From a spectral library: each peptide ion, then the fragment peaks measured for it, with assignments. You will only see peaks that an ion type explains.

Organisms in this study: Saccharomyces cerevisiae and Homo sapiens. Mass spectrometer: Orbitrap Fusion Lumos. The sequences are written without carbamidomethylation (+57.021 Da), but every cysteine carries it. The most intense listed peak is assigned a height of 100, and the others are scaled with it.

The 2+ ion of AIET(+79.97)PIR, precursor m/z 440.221
157.13	84	a2
175.12	15	y1
185.13	12	b2
385.26	29	y3
468.29	18	y4-H3PO4
597.34	100	y5-H3PO4
695.31	19	y5
Estimated confidence: 99%

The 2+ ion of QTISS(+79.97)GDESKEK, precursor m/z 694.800
129.10	15	y1-H2O
147.11	11	y1
202.12	9	a2
212.10	19	b2-H2O
230.11	20	b2
258.14	14	y2-H2O
276.16	13	y2
325.19	17	b3-H2O
326.17	8	b3-NH3
343.20	8	b3
404.25	7	y3
413.20	6	b4-NH3
431.20	8	y8-H3PO4++
474.72	27	y9-H3PO4++
491.28	15	y4
620.33	15	y5
645.81	18	prec-H3PO4++
685.80	57	prec-H2O++
686.29	100	prec-NH3++
792.37	24	y7
861.39	13	y8-H3PO4
948.43	53	y9-H3PO4
959.37	10	y8
1046.41	17	y9
1061.51	16	y10-H3PO4
1159.49	12	y10
Estimated confidence: 99%